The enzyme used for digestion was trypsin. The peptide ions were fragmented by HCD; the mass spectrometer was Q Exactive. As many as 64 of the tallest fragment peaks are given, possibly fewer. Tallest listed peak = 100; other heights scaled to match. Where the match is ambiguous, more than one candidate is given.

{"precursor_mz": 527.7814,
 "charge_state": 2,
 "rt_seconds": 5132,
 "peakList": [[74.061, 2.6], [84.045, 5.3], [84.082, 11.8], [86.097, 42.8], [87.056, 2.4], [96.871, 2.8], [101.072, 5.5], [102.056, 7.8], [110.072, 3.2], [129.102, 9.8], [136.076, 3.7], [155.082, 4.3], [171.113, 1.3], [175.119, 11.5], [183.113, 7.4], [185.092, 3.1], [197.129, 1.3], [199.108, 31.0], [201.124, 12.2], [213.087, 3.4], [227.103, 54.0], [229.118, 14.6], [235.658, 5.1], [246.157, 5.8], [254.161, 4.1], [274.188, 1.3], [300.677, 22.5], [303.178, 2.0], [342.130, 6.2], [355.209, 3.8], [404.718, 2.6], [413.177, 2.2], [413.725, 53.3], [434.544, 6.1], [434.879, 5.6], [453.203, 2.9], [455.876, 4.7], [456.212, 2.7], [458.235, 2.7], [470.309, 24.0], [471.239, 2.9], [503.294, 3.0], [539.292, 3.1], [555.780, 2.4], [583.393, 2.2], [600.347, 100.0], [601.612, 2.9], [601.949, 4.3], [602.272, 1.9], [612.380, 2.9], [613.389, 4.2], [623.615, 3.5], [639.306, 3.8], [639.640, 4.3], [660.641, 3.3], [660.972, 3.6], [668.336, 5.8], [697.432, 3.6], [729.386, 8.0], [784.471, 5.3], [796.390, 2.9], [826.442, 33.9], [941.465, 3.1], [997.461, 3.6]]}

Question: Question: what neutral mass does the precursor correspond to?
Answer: 1053.548 Da, where the mass equals 2 times (m/z − 1.00728).

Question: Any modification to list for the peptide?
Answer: No, there is none to report.

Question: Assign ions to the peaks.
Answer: 175.12: y1 +R | 303.18: y2 +Q | 503.29: y4 +SL | 600.35: y5 +P | 300.68: y5^2 | 729.39: y6 +E | 826.44: y7 +P | 413.73: y7^2 | 941.47: y8 +D | 471.24: y8^2 | 229.12: b2 +ID | 404.72: y7-H2O^2 | 201.12: a2 | 185.09: PS internal | 199.11: PE-CO internal | 213.09: DP internal | 227.10: PE internal | 342.13: DPE internal | 84.05: immonium E-H2O | 86.10: immonium L/I | 101.07: immonium Q | 102.06: immonium E

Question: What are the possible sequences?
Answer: IDPEPSLQR (0.99)
Looks chimeric with: RPTPSEQSNLPVVR [z=3] - 254.16: b2 | 274.19: y2 | 355.21: b3 | 470.31: y4 | 539.29: b5 | 583.39: y5 | 668.34: b6 | 697.43: y6 | 784.47: y7 | 796.39: b7